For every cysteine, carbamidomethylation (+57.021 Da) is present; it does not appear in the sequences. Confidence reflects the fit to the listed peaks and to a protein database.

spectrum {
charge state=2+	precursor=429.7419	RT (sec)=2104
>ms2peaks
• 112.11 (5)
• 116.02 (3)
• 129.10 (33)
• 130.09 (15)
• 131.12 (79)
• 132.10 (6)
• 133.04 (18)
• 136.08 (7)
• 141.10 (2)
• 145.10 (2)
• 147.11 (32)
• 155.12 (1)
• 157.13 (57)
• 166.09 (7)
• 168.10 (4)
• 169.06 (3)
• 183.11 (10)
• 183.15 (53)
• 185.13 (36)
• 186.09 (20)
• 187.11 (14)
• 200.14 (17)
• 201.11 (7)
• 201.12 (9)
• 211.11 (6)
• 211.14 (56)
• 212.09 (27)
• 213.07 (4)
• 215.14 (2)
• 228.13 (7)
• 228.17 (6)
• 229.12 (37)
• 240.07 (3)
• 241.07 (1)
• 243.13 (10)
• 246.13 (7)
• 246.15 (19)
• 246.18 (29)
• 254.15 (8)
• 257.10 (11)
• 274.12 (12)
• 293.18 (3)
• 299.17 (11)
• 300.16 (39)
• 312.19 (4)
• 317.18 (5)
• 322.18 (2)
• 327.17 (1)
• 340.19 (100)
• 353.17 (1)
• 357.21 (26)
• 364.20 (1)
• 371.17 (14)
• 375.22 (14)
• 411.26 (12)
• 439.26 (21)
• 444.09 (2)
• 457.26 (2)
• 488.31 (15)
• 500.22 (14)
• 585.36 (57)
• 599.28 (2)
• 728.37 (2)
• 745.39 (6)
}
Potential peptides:
1. ICPLEVK	98%
Modifications: only the fixed ones | Formula: C38H67N9O11S | Monoisotopic mass: 857.4681 Da | Mass error: +1.4 ppm | Intensity explained: 41% | Backbone bonds with an ion: 6 of 6 | Order taken from the database: none
Identified fragments: [(147.11, "y1 +K"), (246.18, "y2 +V"), (375.22, "y3 +E"), (488.31, "y4 +L"), (585.36, "y5 +P"), (293.18, "y5^2+"), (745.39, "y6 +C"), (274.12, "b2 +IC"), (371.17, "b3 +P"), (129.10, "y1-H2O"), (130.09, "y1-NH3"), (228.17, "y2-H2O"), (357.21, "y3-H2O"), (728.37, "y6-NH3"), (364.20, "y6-H2O^2+"), (353.17, "b3-H2O"), (246.13, "a2"), (322.18, "internal-PLE-H2O"), (340.19, "internal-PLE"), (439.26, "internal-PLEV"), (500.22, "internal-CPLE"), (133.04, "immonium C(cam)")]

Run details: The sample: material: cell pellet. Proteins were subjected to digestion with trypsin. Mass spectrometer used: Q Exactive.